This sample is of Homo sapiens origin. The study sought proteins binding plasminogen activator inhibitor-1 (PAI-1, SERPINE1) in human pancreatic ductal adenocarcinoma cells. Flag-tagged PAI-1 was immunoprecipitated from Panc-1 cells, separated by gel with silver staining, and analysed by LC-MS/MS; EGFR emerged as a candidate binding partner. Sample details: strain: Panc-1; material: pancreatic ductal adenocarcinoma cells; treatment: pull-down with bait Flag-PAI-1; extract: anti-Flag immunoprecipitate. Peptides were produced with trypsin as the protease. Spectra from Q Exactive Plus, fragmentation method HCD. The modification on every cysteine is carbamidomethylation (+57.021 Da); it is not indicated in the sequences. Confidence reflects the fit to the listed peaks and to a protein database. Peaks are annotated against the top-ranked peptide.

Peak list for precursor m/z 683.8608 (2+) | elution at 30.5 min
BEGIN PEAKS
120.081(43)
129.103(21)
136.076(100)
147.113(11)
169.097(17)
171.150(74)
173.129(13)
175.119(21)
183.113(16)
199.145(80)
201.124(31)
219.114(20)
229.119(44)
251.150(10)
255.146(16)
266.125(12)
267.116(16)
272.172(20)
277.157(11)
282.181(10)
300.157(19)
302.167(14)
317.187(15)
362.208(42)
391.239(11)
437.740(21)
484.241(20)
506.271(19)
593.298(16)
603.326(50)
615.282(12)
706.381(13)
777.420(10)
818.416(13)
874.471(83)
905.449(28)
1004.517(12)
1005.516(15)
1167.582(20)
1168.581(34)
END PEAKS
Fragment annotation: [(147.11, "y1 +K"), (391.24, "y3 +ML"), (593.30, "y5 +SD"), (706.38, "y6 +L"), (777.42, "y7 +A"), (874.47, "y8 +P"), (437.74, "y8(2+)"), (1005.52, "y9 +M"), (1168.58, "y10 +Y"), (199.15, "b2 +VV"), (362.21, "b3 +Y"), (129.10, "y1-H2O"), (171.15, "a2"), (169.10, "int(PA)"), (173.13, "int(LS-CO)"), (183.11, "int(LS-H2O)"), (201.12, "int(LS)"), (282.18, "int(PAL)"), (484.24, "int(PALSD)"), (615.28, "int(PALSDM)"), (136.08, "immonium Y")]
Shortlist:
* VVYMPALSDMLK - 99%
Mods: none | Precursor error: +2.5 ppm | Explained intensity: 62% | Cleavages seen: 8 of 11 | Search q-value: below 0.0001 | Protein: F-box/LRR-repeat protein 18 (FBXL18, Q96ME1) | Location: 574-585 | Taxon: Homo sapiens | Neutral mass: 1365.707 Da | Order not fixed by the main ion series: S8-D9, M10-L11